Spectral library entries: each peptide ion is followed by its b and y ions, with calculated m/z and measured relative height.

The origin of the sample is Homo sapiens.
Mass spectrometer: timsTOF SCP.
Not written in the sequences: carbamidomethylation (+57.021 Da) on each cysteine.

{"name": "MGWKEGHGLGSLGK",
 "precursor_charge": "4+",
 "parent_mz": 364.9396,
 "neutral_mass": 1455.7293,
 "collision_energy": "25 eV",
 "msms": [[204.134, 623, "y2"], [316.192, 440, "y7 2+"], [317.218, 599, "y3"], [384.722, 160, "y8 2+"], [404.250, 999, "y4"], [413.687, 344, "b7 2+"], [461.272, 448, "y5"], [574.356, 488, "y6"], [631.377, 392, "y7"], [632.286, 496, "b5"]]}

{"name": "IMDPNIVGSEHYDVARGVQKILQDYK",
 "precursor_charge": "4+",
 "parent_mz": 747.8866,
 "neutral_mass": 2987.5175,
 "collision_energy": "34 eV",
 "msms": [[245.132, 336, "b2"], [310.176, 619, "y2"], [360.159, 407, "b3"], [390.219, 539, "y6 2+"], [425.203, 460, "y3"], [454.266, 80, "y7 2+"], [457.212, 601, "b4"], [553.262, 362, "y4"], [571.254, 442, "b5"], [596.340, 875, "y10 2+"], [666.346, 416, "y5"], [684.339, 504, "b6"], [709.909, 504, "y12 2+"], [759.444, 999, "y13 2+"], [779.430, 486, "y6"], [783.407, 274, "b7"], [785.864, 513, "b14 2+"], [898.489, 424, "y15 2+"], [927.460, 725, "b9"], [967.018, 362, "y16 2+"], [1075.055, 548, "y18 2+"], [1103.566, 221, "y19 2+"], [1191.673, 203, "y10"]]}

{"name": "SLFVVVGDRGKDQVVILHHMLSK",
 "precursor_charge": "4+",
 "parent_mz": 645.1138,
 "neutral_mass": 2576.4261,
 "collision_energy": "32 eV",
 "msms": [[234.145, 627, "y2"], [308.168, 712, "y5 2+"], [347.229, 500, "y3"], [348.192, 670, "b3"], [447.260, 414, "b4"], [478.269, 999, "y4"], [615.328, 340, "y5"], [701.378, 298, "b13 2+"], [752.387, 287, "y6"], [865.471, 648, "y7"], [881.001, 446, "y15 2+"], [967.025, 829, "y17 2+"], [978.555, 351, "y8"], [1066.094, 670, "y19 2+"], [1077.624, 414, "y9"]]}